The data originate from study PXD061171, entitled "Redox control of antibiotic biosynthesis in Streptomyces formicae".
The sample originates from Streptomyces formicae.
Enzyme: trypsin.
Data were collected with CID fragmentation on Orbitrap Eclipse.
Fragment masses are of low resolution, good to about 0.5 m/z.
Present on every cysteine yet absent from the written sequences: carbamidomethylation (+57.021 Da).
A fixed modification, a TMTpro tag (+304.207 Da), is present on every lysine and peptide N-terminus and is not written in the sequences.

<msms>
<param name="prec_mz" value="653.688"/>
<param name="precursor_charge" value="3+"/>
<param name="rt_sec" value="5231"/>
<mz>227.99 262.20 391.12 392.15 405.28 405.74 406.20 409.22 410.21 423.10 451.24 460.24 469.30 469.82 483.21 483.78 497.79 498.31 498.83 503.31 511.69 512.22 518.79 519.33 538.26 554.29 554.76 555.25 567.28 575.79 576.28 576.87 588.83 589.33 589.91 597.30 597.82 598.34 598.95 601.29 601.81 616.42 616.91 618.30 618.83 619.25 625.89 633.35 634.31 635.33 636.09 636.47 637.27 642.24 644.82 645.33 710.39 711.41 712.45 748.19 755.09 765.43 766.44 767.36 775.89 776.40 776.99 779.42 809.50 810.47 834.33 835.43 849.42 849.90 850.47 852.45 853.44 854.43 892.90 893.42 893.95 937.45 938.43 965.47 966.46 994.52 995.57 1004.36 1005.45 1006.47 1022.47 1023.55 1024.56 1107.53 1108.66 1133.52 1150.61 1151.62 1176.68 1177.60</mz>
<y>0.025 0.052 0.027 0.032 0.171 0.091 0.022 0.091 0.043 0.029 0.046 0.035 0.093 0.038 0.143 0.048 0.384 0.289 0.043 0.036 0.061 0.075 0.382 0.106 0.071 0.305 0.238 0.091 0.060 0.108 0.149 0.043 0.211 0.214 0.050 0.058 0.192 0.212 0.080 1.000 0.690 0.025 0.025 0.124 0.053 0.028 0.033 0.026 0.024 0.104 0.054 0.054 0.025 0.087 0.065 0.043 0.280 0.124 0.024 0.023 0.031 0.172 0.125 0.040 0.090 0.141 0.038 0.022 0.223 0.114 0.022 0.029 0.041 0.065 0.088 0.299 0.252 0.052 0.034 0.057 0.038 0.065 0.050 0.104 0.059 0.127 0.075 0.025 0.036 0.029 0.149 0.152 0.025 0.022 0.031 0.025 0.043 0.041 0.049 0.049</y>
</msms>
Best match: YEIVQGLSINEFSR
Conf.: secure, 99%
Also possible: none close
Modifications: only the fixed ones
Molecular formula: C82[13C]7H140N20[15N]2O27
Calculated monoisotopic mass: 1958.0434 Da
Bond coverage: 10 of 13
Protein match: Malate dehydrogenase (mdh, A0A291QDZ5)
Order taken from the database: Y1-E2, I9-N10, S13-R14
Assigned peaks:
262.20: y2 +SR
409.22: y3 +F
538.26: y4 +E
765.43: y6 +IN
852.45: y7 +S
965.47: y8 +L
483.21: y8 2+
1022.47: y9 +G
1150.61: y10 +Q
576.28: y10 2+
597.30: b2 +YE
710.39: b3 +I
809.50: b4 +V
405.28: b4 2+
937.45: b5 +Q
469.30: b5 2+
994.52: b6 +G
497.79: b6 2+
554.29: b7 2+ +L
598.34: b8 2+ +S
776.40: b11 2+ +INE
849.42: b12 2+ +F
635.33: y5-NH3
1176.68: b8-H2O
588.83: b8-H2O 2+
810.47: b4 isotope
966.46: y8 isotope
995.57: b6 isotope